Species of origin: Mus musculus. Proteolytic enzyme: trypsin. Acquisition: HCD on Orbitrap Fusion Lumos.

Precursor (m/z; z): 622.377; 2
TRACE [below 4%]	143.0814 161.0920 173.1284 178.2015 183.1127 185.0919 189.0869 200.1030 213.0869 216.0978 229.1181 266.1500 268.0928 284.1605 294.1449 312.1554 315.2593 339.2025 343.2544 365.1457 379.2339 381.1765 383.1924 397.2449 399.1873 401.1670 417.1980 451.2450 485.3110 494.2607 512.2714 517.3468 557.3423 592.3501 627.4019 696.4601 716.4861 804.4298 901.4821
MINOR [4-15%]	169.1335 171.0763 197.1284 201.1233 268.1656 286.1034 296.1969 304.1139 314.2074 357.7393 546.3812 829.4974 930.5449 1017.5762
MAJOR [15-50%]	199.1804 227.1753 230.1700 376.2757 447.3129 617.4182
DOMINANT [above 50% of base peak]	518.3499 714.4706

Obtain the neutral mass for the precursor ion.
Applying (m/z − 1.00728) × 2 yields 1242.739 Da.

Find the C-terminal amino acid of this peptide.
That is lysine (K).

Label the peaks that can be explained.
376.28  y1 +K[+229.1629]
447.31  y2 +A
518.35  y3 +A
617.42  y4 +V
714.47  y5 +P
357.74  y5 2+
829.50  y6 +D
930.54  y7 +T
1017.58  y8 +S
227.18  b2 +LL
314.21  b3 +S
296.20  b3-H2O
397.24  b4-H2O
512.27  b5-H2O
199.18  a2
143.08  internal-AA
161.09  internal-ST-CO
169.13  internal-PV-CO
171.08  internal-ST-H2O
173.13  internal-LS-CO
183.11  internal-LS-H2O
185.09  internal-DP-CO
189.09  internal-ST
197.13  internal-PV
201.12  internal-LS
213.09  internal-DP
268.17  internal-PVA
286.10  internal-STD-H2O
304.11  internal-STD
312.16  internal-DPV
339.20  internal-PVAA
383.19  internal-DPVA
401.17  internal-STDP
417.20  internal-LSTD
230.17  whole tag

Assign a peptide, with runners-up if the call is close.
LLSTDPVAAK[+229.1629] 99%

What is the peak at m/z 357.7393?
Assignment for m/z 357.7393: y5 2+, i.e. the last 5 residues (PVAAK), charge 2+.

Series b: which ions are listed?
b2 and b3.